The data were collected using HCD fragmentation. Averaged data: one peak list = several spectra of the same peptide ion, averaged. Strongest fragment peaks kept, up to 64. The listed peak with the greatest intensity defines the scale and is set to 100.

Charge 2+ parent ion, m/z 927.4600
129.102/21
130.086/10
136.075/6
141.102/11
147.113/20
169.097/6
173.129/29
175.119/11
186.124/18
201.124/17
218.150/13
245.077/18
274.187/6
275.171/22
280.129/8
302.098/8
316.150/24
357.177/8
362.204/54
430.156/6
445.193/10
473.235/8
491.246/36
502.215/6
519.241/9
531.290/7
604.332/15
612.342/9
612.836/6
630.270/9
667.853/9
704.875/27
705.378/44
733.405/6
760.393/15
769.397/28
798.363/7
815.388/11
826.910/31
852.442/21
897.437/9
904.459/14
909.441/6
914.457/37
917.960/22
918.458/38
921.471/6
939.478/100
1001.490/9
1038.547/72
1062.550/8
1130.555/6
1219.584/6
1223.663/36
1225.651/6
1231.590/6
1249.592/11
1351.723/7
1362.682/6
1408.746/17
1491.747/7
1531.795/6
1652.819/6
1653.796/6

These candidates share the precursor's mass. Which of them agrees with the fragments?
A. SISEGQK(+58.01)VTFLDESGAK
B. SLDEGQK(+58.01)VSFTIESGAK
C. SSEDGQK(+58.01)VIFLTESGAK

Best fit: B
For the b and y ions, the match counts are 7 for A, 16 for B and 8 for C.

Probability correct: 0.99
Explained peaks: y1-18 (129.10), y1-17 (130.09), y1 (147.11), a2 (173.13), b2 (201.12), y2 (218.15), internal DE (245.08), y3 (275.17), internal DEG (302.10), b3 (316.15), y4 (362.20), internal DEGQ (430.16), b4 (445.19), y5-18 (473.24), y5 (491.25), b5 (502.22), y6 (604.33), b6 (630.27), y12-18^2 (667.85), y7 (705.38), b7-18 (798.36), y8 (852.44), b8-18 (897.44), precursor-18^2 (918.46), y9-18 (921.47), y9 (939.48), y10 (1038.55), y15 (1653.80)